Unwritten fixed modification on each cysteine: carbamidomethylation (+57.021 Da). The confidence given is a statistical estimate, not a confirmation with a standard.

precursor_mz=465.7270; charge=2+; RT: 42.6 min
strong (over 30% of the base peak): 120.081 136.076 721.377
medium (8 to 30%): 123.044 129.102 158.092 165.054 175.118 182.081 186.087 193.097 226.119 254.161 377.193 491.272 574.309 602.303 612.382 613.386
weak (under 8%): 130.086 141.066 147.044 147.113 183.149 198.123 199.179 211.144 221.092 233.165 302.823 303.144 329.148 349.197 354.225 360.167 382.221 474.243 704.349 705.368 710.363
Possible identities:
- GYRPQFY: 0.95
Modifications: none
Precursor error: -0.1 ppm
Protein match: Elongation factor Tu (tufB, B4F1I0)
Protein positions: 326-332
Measured neutral mass: 929.439 Da
Matched peaks: 182.081 [y1+], 329.148 [y2+], 710.363 [y5+], 221.092 [b2+], 377.193 [b3+], 474.243 [b4+], 602.303 [b5+], 360.167 [b3-NH3+], 193.097 [a2+], 349.197 [a3+], 574.309 [a5+], 198.123 [internal PQ-CO], 226.119 [internal PQ], 254.161 [internal RP], 382.221 [internal RPQ], 120.081 [imm(F)], 136.076 [imm(Y)]

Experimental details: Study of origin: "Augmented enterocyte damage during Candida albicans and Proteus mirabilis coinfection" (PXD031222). The study's record names Candida albicans and Proteus mirabilis HI4320. Experimental condition: strain: HI4320; medium: KBM cell culture medium; treatment: none (unconditioned medium); time: 5 h. Proteolysis was carried out with trypsin. The instrument in this experiment was Q Exactive HF.